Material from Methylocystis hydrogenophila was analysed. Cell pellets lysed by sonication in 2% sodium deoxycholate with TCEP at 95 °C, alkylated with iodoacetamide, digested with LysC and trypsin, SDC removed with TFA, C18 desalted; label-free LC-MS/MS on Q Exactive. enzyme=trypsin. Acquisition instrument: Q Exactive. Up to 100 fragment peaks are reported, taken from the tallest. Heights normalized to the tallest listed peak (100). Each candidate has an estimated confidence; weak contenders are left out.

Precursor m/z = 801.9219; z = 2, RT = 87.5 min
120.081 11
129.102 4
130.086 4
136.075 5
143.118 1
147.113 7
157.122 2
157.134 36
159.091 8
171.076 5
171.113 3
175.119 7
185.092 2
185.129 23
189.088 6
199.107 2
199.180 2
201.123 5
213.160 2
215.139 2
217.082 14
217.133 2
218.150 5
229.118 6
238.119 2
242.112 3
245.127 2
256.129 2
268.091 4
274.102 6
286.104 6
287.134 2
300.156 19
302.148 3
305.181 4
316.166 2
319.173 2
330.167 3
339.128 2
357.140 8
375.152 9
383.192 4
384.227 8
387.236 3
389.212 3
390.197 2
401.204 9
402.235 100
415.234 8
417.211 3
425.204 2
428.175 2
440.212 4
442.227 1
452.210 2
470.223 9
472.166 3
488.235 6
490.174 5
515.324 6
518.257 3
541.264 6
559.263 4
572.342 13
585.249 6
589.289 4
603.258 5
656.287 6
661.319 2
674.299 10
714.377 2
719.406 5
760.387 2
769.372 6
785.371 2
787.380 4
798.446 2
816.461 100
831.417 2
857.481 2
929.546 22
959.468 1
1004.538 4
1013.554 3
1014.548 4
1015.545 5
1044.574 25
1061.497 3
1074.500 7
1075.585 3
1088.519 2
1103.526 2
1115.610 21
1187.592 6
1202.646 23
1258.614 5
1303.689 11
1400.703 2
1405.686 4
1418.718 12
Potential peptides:
1) ALDTSADIPFGLPSAK (confident)
Modifications: none
Formula: C72H115N17O24
Calculated mass: 1601.8301 Da
Mass error: -0.5 ppm
Backbone bonds with an ion: 14 of 15
Observed mass: 1601.829 Da
Residues whose order the peaks leave open: A1-L2
Assigned peaks: 402.24 is y4, 816.46 is y8, 157.13 is a2, 1044.57 is y10, 185.13 is b2, 1202.65 is y12, 929.55 is y9, 1115.61 is y11, 300.16 is b3, 217.08 is int. DT, 572.34 is y6, 1418.72 is y14, 120.08 is imm. F, 1303.69 is y13, 674.30 is b7, 401.20 is b4, 470.22 is b5-18, 375.15 is int. DTSA, 384.23 is y4-18, 415.23 is int. IPFG, 147.11 is y1, 488.24 is b5, 189.09 is int. TS, 656.29 is b7-18, 515.32 is y5, 229.12 is int. LD, 274.10 is int. SAD, 541.26 is b6-18, 769.37 is b8-18, 171.08 is int. TS-18, 218.15 is y2, 719.41 is y7, 201.12 is y2-17, 787.38 is b8, 129.10 is y1-18, 383.19 is b4-18, 130.09 is y1-17, 305.18 is y3, 302.15 is int. PFG, 171.11 is int. GL, 330.17 is int. LDT, 256.13 is int. PSA, 238.12 is int. PSA-18, 1400.70 is y14-18, 185.09 is int. PS, 1088.52 is b11, 217.13 is int. PF-28, 245.13 is int. PF, 798.45 is y8-18, 143.12 is int. GL-28